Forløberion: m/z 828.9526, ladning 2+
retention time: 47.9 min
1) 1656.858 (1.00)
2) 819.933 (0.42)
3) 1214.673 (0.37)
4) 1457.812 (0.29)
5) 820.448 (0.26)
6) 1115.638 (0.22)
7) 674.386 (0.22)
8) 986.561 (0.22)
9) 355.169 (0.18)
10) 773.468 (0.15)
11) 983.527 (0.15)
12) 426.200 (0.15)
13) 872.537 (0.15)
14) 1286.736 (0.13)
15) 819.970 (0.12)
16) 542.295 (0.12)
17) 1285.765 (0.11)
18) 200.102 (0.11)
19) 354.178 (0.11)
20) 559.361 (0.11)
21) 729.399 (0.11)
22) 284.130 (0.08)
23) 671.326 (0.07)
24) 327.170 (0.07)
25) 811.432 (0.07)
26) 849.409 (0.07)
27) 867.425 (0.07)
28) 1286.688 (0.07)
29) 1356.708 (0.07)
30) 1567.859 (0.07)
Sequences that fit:
1) QATAAVENVVDTIVRA - 0.90
Mass error: +3.9 ppm; Bonds covered: 7 of 15; Observed mass: 1655.891 Da; Peptide ends: one end was not made by the enzyme; Residues whose order the peaks leave open: Q1-A2, T3-A5, N8-V10, T12-R15
Fragment assignments: 559.361 [y(5)]; 674.386 [y(6)]; 986.561 [y(9)]; 1214.673 [y(11)]; 1457.812 [y(14)]; 729.399 [y(14)++]; 200.102 [b(2)]; 542.295 [b(6)]; 671.326 [b(7)]; 983.527 [b(10)]; 1567.859 [b(15)]; 284.130 [b(3)-NH3]; 354.178 [b(4)-H2O]; 426.200 [b(5)-NH3]; 867.425 [b(9)-NH3]; 819.933 [prec-H2O++]; 820.448 [prec-NH3++]

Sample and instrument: A mycobacterial DNA-binding protein with a long lysine-rich intrinsically disordered region was analysed for post-translational modifications by limited trypsin proteolysis. The native mycobacterial protein was compared with a recombinant version expressed in E. coli, which lacked the lysine methylation. Enzyme used for proteolysis: trypsin. Measured on TripleTOF 5600.